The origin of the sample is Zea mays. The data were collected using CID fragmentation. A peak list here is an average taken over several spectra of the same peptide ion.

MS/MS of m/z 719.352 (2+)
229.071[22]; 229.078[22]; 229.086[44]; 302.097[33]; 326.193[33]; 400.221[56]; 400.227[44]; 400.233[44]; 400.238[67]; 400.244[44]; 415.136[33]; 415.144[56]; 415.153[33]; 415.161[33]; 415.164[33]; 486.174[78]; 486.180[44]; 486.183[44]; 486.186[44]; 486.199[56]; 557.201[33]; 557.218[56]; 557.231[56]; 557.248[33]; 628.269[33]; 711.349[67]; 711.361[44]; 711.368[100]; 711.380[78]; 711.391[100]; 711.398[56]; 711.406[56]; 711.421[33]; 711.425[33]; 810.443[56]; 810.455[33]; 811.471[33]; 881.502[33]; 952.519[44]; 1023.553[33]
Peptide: (ac)-ADADAAAVPVDGPAR [confident, 99%]
Molecular formula: C60H96N18O23
Theoretical neutral mass: 1436.6896 Da
Residues the ladder does not order: A1-D2, A3-D4, P9-D11, G12-R15
Identified fragments:
mz,ion
229.078,b2
302.097,DAD internal
400.233,y4
415.144,b4
486.183,b5
557.218,b6
628.269,b7
711.380,y7
810.443,y8
952.519,y10
1023.553,y11